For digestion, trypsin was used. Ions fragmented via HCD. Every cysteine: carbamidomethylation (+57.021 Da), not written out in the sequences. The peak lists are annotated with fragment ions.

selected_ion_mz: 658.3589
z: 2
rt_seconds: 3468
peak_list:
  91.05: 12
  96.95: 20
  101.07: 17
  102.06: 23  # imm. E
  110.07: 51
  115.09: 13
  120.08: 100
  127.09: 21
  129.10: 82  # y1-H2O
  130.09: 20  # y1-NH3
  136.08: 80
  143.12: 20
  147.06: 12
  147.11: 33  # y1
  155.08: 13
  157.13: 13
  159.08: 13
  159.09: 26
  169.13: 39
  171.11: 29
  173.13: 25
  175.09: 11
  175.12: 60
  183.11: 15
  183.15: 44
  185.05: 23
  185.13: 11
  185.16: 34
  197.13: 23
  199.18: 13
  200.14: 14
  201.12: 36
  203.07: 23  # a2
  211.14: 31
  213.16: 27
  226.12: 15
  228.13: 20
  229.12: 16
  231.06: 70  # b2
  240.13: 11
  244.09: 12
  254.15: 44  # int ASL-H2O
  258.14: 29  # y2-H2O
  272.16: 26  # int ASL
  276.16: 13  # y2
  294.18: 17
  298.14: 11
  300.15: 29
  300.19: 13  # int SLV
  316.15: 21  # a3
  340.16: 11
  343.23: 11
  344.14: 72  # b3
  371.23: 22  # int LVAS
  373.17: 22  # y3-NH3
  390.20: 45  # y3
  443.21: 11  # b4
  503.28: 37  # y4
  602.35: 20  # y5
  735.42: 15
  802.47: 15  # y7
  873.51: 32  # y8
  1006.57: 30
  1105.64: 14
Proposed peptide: DDLVASLVLNEK
How sure: confident, 99%
Modified residues: none
Chemical formula: C57H98N14O21
Intensity explained: 39%
Backbone bonds with an ion: 9 of 11
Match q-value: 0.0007
Observed mass: 1314.703 Da
Order not shown by the fragments: S6-L7